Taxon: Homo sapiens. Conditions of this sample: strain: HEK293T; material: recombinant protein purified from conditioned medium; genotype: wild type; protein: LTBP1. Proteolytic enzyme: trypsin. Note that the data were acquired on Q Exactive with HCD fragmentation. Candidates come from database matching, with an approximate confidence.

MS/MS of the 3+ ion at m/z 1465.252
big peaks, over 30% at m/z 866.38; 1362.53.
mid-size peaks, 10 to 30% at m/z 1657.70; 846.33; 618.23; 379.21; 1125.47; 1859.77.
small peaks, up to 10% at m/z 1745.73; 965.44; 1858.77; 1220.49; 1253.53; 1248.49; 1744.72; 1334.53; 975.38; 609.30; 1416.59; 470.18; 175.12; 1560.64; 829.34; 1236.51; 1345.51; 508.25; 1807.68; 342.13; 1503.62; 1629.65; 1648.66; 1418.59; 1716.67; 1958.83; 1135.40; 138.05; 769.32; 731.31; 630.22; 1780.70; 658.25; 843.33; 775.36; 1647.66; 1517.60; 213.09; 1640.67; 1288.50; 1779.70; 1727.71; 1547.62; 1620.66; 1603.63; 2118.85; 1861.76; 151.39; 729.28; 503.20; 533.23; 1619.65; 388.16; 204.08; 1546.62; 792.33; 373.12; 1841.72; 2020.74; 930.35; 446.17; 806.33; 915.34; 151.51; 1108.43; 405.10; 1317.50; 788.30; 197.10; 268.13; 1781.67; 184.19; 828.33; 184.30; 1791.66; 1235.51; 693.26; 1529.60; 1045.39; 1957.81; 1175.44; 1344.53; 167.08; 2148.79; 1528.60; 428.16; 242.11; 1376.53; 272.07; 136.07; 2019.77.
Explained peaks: 136.07 (imm Y), 175.12 (y_1), 197.10 (b_2-NH3), 213.09 (int(PD)), 242.11 (int(SPG)), 342.13 (int(PDE)), 373.12 (int(C[Carbamidomethyl]PD)), 379.21 (y_3), 388.16 (int(C[Carbamidomethyl]LN)), 405.10 (int(C[Carbamidomethyl]ED)), 446.17 (int(PSTC[Carbamidomethyl])), 470.18 (int(PDEQ)), 503.20 (b_4), 508.25 (y_4), 533.23 (int(PGSYQ)), 609.30 (y_5), 618.23 (b_5), 630.22 (int(PDEQC[Carbamidomethyl])), 658.25 (int(PSTC[Carbamidomethyl]PD)), 693.26 (int(PGSYQC[Carbamidomethyl])), 729.28 (int(PDEQC[Carbamidomethyl]V)), 731.31 (b_6), 769.32 (y_6), 828.33 (b_7-H2O), 829.34 (y_14(2+)), 846.33 (b_7), 866.38 (y_7), 965.44 (y_8), 975.38 (b_8), 1125.47 (y_9), 1135.40 (b_9), 1220.49 (a_10), 1236.51 (y_10-NH3), 1248.49 (b_10), 1253.53 (y_10), 1334.53 (a_11), 1344.53 (b_11-H2O), 1345.51 (b_11-NH3), 1362.53 (b_11), 1416.59 (y_11), 1503.62 (y_12), 1528.60 (b_13-H2O), 1529.60 (b_13-NH3), 1546.62 (b_13), 1547.62 (b_13 M+1), 1560.64 (y_13), 1629.65 (b_14-H2O), 1640.67 (y_14-NH3), 1647.66 (b_14), 1648.66 (b_14 M+1), 1657.70 (y_14), 1727.71 (y_15-NH3), 1744.72 (y_15), 1745.73 (y_15 M+1), 1779.70 (a_15), 1780.70 (a_15 M+1), 1807.68 (b_15), 1858.77 (y_16), 1859.77 (y_16 M+1), 2019.77 (b_17)
Suggested sequence: GRC[Carbamidomethyl]EDIDEC[Carbamidomethyl]LNPSTC[Carbamidomethyl]PDEQC[Carbamidomethyl]VNSPGSYQC[Carbamidomethyl]VPC[Carbamidomethyl]TEGFR - secure, 99%
Share of listed intensity explained: 84% | Bonds covered: 27 of 36 | Measured neutral mass: 4392.734 Da | Order not shown by the fragments: G1-E4, P12-S13, P16-D17, E18-V21, G35-F36